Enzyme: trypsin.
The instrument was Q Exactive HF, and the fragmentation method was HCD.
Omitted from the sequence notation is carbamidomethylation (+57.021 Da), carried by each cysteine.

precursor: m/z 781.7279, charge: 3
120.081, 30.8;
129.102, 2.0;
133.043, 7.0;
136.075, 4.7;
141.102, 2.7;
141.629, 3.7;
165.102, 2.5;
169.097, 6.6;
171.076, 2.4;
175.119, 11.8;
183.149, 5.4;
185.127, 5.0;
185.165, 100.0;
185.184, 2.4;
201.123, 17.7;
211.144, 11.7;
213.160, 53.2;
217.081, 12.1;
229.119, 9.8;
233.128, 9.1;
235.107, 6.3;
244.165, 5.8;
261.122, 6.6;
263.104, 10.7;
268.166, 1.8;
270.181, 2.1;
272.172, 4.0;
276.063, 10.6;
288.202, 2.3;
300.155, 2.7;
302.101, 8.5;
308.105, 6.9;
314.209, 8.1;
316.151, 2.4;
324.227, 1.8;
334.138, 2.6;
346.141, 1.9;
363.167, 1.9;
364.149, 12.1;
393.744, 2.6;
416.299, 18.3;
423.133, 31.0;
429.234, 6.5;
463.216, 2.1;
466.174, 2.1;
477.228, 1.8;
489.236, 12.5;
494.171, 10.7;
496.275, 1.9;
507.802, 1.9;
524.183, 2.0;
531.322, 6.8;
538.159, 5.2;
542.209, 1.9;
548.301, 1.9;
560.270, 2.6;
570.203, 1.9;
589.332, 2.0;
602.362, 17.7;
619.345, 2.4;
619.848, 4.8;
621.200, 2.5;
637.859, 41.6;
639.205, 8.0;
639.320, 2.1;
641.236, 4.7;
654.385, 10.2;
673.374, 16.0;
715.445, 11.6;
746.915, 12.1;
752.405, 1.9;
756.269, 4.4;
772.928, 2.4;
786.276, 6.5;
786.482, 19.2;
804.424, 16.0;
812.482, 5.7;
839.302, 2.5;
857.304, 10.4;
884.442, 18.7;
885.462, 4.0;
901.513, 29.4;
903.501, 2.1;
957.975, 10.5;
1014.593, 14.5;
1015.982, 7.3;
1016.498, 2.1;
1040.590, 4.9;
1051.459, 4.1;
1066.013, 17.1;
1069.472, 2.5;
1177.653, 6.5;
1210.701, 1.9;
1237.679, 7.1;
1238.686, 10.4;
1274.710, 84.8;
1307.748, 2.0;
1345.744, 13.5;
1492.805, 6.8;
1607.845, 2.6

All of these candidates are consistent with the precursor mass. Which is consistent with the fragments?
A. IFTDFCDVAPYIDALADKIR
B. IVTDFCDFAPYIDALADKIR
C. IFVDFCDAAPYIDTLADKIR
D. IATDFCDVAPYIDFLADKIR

Choose B, IVTDFCDFAPYIDALADKIR.

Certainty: almost certain, 99%
Fragment matches:
175.119 → y(1)
288.202 → y(2)
416.299 → y(3)
531.322 → y(4)
602.362 → y(5)
715.445 → y(6)
786.482 → y(7)
393.744 → y(7)++
901.513 → y(8)
1014.593 → y(9)
507.802 → y(9)++
1177.653 → y(10)
589.332 → y(10)++
1274.710 → y(11)
637.859 → y(11)++
1345.744 → y(12)
673.374 → y(12)++
1492.805 → y(13)
746.915 → y(13)++
1607.845 → y(14)
804.424 → y(14)++
884.442 → y(15)++
957.975 → y(16)++
1066.013 → y(18)++
213.160 → b(2)
314.209 → b(3)
429.234 → b(4)
1069.472 → b(9)
1051.459 → b(9)-H2O
185.165 → a(2)
141.102 → int AP-CO
169.097 → int AP
185.127 → int AL
201.123 → int VT
217.081 → int TD
229.119 → int ID
233.128 → int PY-CO
235.107 → int DF-CO
261.122 → int PY
263.104 → int DF
276.063 → int CD
300.155 → int IDA
308.105 → int FC
316.151 → int VTD
334.138 → int DFA
346.141 → int TDF-H2O
364.149 → int TDF
423.133 → int DFC
463.216 → int VTDF
489.236 → int PYID
494.171 → int CDFA
524.183 → int TDFC
538.159 → int DFCD
560.270 → int PYIDA
570.203 → int FCDF
120.081 → immonium F
133.043 → immonium C(cam)
136.075 → immonium Y